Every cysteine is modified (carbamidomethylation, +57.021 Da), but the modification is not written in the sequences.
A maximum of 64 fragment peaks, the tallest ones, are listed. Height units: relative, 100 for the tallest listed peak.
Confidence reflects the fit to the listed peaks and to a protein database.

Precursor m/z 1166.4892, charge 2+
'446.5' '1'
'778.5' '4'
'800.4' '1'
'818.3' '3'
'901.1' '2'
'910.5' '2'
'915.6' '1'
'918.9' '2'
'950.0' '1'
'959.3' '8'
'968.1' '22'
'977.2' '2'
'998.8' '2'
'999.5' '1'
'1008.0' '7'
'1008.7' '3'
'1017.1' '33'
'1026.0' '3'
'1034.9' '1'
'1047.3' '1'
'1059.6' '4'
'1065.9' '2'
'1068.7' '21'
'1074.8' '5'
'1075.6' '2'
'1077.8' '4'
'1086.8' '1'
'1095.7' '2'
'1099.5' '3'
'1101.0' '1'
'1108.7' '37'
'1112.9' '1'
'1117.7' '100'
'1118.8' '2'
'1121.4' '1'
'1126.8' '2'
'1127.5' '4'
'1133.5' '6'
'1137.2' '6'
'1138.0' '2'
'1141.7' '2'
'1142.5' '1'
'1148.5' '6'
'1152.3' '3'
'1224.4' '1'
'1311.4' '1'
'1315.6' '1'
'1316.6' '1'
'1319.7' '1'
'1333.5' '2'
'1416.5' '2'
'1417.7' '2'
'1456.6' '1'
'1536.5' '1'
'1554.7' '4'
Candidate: IADPEHDHTGFLT(ph)EY(ph)VATR (tentative, 60%); alternatively IADPEHDHTGFLT(ph)EYVAT(ph)R (doubtful, 25%); alternatively IADPEHDHTGFLTEY(ph)VAT(ph)R (doubtful, 10%)
The doubt is over which residue is modified.
Species: Mus musculus; Measured neutral mass: 2330.964 Da
Fragment annotation for the first candidate: 778.5 is b7+ | 818.3 is y6+ | 959.3 is y15-H2O++ | 968.1 is y16-H3PO4++ | 1008.0 is y16-H2O++ | 1017.1 is y16++ | 1117.7 is parent-H3PO4++ | 1416.5 is b13-H3PO4+ | 1417.7 is b13-H3PO4+ isotope | 1456.6 is y12-H3PO4+ | 1554.7 is y12+

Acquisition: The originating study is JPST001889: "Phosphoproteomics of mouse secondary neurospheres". The specimen is from Mus musculus. The proteins had been digested by trypsin. Which instrument? LTQ Orbitrap. Fragment tolerance: 0.5 m/z.